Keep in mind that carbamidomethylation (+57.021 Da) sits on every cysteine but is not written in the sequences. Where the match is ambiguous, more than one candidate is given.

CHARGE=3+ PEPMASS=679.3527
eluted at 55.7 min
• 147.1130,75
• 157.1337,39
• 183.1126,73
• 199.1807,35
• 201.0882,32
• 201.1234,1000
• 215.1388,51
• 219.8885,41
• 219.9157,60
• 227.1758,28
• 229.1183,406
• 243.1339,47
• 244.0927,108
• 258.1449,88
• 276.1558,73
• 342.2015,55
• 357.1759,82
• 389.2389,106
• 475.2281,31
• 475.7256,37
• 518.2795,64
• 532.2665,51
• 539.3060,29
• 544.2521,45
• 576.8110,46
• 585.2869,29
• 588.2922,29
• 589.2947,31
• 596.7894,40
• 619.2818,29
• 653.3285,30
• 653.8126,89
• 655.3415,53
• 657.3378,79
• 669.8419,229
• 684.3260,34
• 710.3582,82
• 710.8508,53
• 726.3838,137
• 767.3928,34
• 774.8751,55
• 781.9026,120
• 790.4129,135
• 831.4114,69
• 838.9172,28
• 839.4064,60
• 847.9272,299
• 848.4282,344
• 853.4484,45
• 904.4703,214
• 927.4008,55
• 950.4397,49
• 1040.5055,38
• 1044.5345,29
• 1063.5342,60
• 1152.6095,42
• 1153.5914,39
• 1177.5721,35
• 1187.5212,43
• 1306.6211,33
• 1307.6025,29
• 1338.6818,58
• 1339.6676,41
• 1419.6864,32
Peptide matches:
#1 DLLDQIGEGGRNIHEIEK (almost certain)
Formula: C86H142N26O31
Precursor error: +1.4 ppm
Bonds covered: 11 of 17
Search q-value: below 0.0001
Order not fixed by the main ion series: D1-L2, G7-E8, G9-I13
Ions assigned: y1 147.1130; LL-CO internal 199.1807; a2 201.1234; EI-CO internal 215.1388; LL internal 227.1758; b2 229.1183; EI internal 243.1339; DQ internal 244.0927; y2-H2O 258.1449; y2 276.1558; b3 342.2015; LDQ internal 357.1759; y3 389.2389; y4 518.2795; y10^2 576.8110; b5 585.2869; y5 655.3415; y12^2 669.8419; y13^2 726.3838; y14-NH3^2 781.9026; y14^2 790.4129; y15-H2O^2 838.9172; y15-NH3^2 839.4064; y15^2 847.9272; y15^2+i 848.4282; y16^2 904.4703; y10 1152.6095; y12 1338.6818

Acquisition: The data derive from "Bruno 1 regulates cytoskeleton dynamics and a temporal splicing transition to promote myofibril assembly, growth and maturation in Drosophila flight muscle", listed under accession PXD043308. Organism: Drosophila melanogaster. The sample: material: flight muscle. The peptides result from digestion with trypsin. The measurements used Q Exactive HF as the mass spectrometer and HCD for fragmentation.